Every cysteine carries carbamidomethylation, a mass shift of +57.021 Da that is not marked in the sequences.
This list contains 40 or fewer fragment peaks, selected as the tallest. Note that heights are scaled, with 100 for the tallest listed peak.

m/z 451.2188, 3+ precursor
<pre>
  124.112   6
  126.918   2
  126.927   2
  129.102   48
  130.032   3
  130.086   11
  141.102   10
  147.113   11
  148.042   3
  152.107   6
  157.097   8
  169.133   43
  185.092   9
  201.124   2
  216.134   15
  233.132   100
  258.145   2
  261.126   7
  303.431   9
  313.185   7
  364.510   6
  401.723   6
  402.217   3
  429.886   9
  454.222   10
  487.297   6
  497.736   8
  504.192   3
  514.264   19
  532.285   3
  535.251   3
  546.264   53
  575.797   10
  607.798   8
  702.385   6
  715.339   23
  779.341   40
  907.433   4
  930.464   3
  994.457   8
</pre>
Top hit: M(+15.99)IPSKPM(+15.99)CVEK (high)
Elemental formula: C56H98N14O18S3
Precursor error: +0.0 ppm
Interpreted peaks: y1-H2O+ at 129.102; y1-NH3+ at 130.086; y1+ at 147.113; PS-CO internal at 157.097; PS internal at 185.092; SK internal at 216.134; a2+ at 233.132; y2-H2O+ at 258.145; b2+ at 261.126; PSK internal at 313.185; y9+++ at 364.510; prec-CH4SO+++ at 429.886; y7++ at 454.222; y8++ at 497.736; PM(+15.99)CV internal at 504.192; y9-CH4SO++ at 514.264; y4+ at 535.251; y9++ at 546.264; y6-CH4SO+ at 715.339; y6+ at 779.341; y7+ at 907.433; y8-CH4SO+ at 930.464; y8+ at 994.457

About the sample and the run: The enzyme used for digestion was trypsin. Peptide fragmentation: HCD.